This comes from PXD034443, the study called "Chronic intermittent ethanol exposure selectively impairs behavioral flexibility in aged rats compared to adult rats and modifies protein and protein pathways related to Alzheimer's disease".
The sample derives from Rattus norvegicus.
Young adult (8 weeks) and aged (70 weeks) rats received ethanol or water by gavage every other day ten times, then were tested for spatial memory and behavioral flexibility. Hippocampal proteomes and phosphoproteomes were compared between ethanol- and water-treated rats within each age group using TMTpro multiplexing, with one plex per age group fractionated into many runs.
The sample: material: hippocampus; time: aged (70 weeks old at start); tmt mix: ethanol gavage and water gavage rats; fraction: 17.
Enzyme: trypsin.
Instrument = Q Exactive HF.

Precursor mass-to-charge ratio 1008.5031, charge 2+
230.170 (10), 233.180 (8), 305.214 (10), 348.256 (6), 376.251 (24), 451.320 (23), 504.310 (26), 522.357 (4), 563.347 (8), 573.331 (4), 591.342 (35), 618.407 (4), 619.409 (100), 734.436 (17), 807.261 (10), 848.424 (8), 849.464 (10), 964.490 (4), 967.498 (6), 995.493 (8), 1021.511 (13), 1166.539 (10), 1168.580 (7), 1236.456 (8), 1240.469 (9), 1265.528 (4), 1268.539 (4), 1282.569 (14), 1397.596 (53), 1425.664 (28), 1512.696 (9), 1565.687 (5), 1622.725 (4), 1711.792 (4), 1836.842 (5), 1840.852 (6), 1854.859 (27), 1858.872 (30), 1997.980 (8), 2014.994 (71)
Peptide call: (tmtpro)-AQSPC(cam)FGDDDPAK(tmtpro)
Reliability: 0.99
Modifications: a TMTpro tag on the N-terminus, carbamidomethylation on C5 and a TMTpro tag on K13
Theoretical neutral mass: 2014.9915 Da
Precursor mass error: +0.1 ppm
Explained intensity: 66%
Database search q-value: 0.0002
Protein match: Secernin-1 (Scrn1, Q6AY84)
Location: 320-332
Taxon: Rattus norvegicus
Neutral mass: 2014.992 Da
Residues the ladder does not order: P4-C5
Assignments: 451.320 y1, 522.357 y2, 619.409 y3, 734.436 y4, 849.464 y5, 964.490 y6, 1021.511 y7, 1168.580 y8, 1425.664 y10, 1512.696 y11, 376.251 b1, 504.310 b2, 591.342 b3, 848.424 b5, 995.493 b6, 1282.569 b9, 1397.596 b10, 1565.687 b12, 573.331 b3-H2O, 348.256 a1, 563.347 a3, 967.498 a6, 305.214 intact tag